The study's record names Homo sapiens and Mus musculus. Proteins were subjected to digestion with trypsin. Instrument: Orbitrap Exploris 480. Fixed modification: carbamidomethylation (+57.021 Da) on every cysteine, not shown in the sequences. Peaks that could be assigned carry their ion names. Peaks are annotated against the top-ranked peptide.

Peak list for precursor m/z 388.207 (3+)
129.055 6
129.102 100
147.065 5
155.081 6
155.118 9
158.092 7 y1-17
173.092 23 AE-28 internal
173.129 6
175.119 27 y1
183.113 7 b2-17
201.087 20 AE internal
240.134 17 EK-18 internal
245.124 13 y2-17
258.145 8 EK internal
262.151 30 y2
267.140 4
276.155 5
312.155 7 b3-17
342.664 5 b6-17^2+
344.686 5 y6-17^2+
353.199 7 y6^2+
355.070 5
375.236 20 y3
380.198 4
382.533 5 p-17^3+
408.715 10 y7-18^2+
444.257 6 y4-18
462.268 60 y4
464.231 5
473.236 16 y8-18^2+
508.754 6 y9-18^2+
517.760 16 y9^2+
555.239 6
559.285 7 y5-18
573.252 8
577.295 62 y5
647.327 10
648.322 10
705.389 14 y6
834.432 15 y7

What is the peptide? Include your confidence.
1. KAEEKDSLSR (99%)

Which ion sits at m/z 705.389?
The signal at m/z 705.389 corresponds to y6, namely the last 6 residues (KDSLSR), charge 1+.

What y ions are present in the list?
y1, y2, y3, y4, y5, y6, y7 and y9.